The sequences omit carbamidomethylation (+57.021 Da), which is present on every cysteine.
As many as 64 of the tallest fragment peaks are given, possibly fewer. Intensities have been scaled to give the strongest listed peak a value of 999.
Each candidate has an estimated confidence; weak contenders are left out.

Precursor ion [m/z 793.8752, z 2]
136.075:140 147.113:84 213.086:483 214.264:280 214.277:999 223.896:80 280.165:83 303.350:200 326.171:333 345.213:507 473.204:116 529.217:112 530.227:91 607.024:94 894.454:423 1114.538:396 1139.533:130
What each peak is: y1 +K 147.113; y3 +PT 345.213; y8 894.454; y10 +GY 1114.538; b2 +[Delta:H(2)C(2)]-AD 213.086; b3 +L 326.171; b4 +M[Oxidation] 473.204; b5 +G 530.227; Y immonium 136.075
Candidates:
1. [Delta:H(2)C(2)]-ADLM[Oxidation]GYGYLTDPTK (prob. 0.85)
Bonds covered: 7 of 13
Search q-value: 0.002
From protein: Cytochrome D ubiquinol oxidase subunit I (NAMH_0093, B9L7C2)
Position in protein: 384-397

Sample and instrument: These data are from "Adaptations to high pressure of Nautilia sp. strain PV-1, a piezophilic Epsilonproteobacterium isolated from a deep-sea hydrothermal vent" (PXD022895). The biological source of the sample is Nautilia sp. PV-1. The study examines how hydrostatic pressure affects protein expression in a piezophilic, thermophilic, chemolithoautotrophic deep-sea vent bacterium. Cells were grown in a high-pressure continuous culture at high pressure (20 MPa) and low pressure, and in low-pressure batch culture, and compared by label-free spectral-counting proteomics with two biological and two technical replicates. Sample conditions: strain: PV-1; material: cells; genome: NZ_CP026530. Proteins were subjected to digestion with trypsin. Measured on Q Exactive HF.